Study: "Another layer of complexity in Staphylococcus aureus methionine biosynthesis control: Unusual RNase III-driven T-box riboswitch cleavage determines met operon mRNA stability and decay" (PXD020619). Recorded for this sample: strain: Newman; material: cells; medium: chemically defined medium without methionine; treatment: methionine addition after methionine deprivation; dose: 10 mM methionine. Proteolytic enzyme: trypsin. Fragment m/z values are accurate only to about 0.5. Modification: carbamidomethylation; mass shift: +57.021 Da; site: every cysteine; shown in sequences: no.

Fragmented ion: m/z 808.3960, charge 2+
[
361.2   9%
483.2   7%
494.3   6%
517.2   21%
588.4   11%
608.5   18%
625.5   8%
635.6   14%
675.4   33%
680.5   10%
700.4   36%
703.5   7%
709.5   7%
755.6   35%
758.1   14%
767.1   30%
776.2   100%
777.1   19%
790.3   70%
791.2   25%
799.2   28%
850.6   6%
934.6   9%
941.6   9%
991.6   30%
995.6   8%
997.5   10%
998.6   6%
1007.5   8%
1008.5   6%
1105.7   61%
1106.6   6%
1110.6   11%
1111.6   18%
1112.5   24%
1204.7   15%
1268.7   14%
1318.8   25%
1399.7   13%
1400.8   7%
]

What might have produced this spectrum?
TPVNVNGCVSAGVGER (99%)

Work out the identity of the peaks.
y3 at 361.2, a5 at 483.2, b5-NH3 at 494.3, y5 at 517.2, y6 at 588.4, b6-NH3 at 608.5, b6 at 625.5, y7 at 675.4, y14^2+ at 709.5, y15^2+ at 758.1, y9 at 934.6, b9 at 941.6, y10 at 991.6, y11 at 1105.7, y11 isotope at 1106.6, y12 at 1204.7, y13 at 1318.8, y14-H2O at 1399.7

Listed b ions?
b6 and b9.

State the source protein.
Phage cI-like repressor (NWMN_1921, A0A0H3KDZ7), residues 121 to 136.

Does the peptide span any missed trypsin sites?
Zero.

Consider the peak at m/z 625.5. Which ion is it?
That's b6 at m/z 625.5, in other words the first 6 residues (TPVNVN), charge 1+.